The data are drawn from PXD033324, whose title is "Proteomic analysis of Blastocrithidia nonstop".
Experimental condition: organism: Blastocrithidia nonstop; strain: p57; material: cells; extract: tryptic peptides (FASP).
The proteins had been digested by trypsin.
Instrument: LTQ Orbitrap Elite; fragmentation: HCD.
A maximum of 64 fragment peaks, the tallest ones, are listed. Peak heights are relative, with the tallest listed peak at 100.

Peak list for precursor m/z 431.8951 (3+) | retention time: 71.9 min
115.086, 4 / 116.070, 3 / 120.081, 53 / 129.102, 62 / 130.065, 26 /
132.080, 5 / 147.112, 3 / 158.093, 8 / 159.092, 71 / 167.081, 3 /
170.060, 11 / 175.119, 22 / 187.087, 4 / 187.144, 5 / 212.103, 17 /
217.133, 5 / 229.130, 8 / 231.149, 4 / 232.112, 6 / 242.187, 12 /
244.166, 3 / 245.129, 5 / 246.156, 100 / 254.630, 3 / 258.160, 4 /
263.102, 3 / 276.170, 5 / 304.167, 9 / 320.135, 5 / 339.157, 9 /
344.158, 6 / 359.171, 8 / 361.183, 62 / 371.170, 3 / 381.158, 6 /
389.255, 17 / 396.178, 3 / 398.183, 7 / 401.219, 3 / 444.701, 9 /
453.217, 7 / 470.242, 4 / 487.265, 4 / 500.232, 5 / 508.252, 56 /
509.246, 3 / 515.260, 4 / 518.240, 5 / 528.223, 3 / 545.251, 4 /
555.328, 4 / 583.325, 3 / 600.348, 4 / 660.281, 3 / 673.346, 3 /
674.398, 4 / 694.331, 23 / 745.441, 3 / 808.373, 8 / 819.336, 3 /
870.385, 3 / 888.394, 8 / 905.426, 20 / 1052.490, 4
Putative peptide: LKFPNWFDAR
P(correct): 0.98
Modifications: none | Molecular formula: C63H88N16O14 | Calculated monoisotopic mass: 1292.6666 Da | Precursor error: -2.4 ppm | Matched intensity: 74% | Cleavages seen: 8 of 9 | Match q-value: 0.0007 | Neutral mass: 1292.663 Da | Order taken from the database: L1-K2
What each peak is:
115.086, 4 none / 116.070, 3 none / 120.081, 53 imm(F) / 129.102, 62 none / 130.065, 26 none /
132.080, 5 none / 147.112, 3 none / 158.093, 8 y1-NH3+ / 159.092, 71 imm(W) / 167.081, 3 none /
170.060, 11 none / 175.119, 22 y1+ / 187.087, 4 none / 187.144, 5 none / 212.103, 17 internal-PN /
217.133, 5 internal-FP-CO / 229.130, 8 y2-NH3+ / 231.149, 4 none / 232.112, 6 none / 242.187, 12 b2+ /
244.166, 3 none / 245.129, 5 internal-FP / 246.156, 100 y2+ / 254.630, 3 y4++ / 258.160, 4 none /
263.102, 3 internal-FD / 276.170, 5 internal-KF / 304.167, 9 none / 320.135, 5 none / 339.157, 9 y5-NH3++ /
344.158, 6 y3-NH3+ / 359.171, 8 internal-FPN / 361.183, 62 y3+ / 371.170, 3 none / 381.158, 6 none /
389.255, 17 b3+ / 396.178, 3 y6-NH3++ / 398.183, 7 internal-PNW / 401.219, 3 none / 444.701, 9 y7-NH3++ /
453.217, 7 y7++ / 470.242, 4 none / 487.265, 4 internal-KFPN / 500.232, 5 none / 508.252, 56 y4+ /
509.246, 3 none / 515.260, 4 none / 518.240, 5 y8-NH3++ / 528.223, 3 none / 545.251, 4 internal-FPNW /
555.328, 4 none / 583.325, 3 b5-NH3+ / 600.348, 4 b5+ / 660.281, 3 internal-PNWFD / 673.346, 3 none /
674.398, 4 none / 694.331, 23 y5+ / 745.441, 3 none / 808.373, 8 y6+ / 819.336, 3 none /
870.385, 3 none / 888.394, 8 y7-NH3+ / 905.426, 20 y7+ / 1052.490, 4 y8+